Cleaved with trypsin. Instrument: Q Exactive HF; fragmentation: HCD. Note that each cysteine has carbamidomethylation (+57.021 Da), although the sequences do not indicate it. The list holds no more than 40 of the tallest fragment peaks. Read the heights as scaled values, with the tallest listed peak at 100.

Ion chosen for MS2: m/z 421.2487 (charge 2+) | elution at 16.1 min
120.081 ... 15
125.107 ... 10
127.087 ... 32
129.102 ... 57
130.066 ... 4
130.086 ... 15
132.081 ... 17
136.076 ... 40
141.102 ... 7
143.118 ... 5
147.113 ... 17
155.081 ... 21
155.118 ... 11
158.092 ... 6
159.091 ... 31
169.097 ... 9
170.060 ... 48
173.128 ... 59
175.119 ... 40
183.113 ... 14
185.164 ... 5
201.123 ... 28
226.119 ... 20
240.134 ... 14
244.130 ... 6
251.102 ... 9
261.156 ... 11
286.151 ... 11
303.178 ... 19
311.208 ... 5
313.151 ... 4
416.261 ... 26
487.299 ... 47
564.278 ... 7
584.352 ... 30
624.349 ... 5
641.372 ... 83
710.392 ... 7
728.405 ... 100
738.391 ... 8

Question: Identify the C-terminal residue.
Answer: Arginine, R.

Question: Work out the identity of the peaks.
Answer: y1+ +R 175.119, y2+ +Q 303.178, y3+ +I 416.261, y4+ +A 487.299, y5+ +P 584.352, y6+ +G 641.372, y7+ +S 728.405, b2+ +LS 201.123, y1-NH3+ 158.092, y2-NH3+ 286.151, y6-NH3+ 624.349, y7-H2O+ 710.392, b2-H2O+ 183.113, b3-H2O+ 240.134, a2+ 173.128, internal GP-CO 127.087, internal PA-CO 141.102, internal GP 155.081, internal PA 169.097, internal GPA 226.119, internal SGPA 313.151

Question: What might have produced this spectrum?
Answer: LSGPAIQR, near certain, 99%

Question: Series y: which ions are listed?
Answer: y1, y2, y3, y4, y5, y6 and y7.

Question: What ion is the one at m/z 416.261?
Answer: The signal at m/z 416.261 corresponds to y3+, namely the last 3 residues (IQR), charge 1+.

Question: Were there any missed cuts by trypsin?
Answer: Count: 0.

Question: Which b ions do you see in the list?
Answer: b2.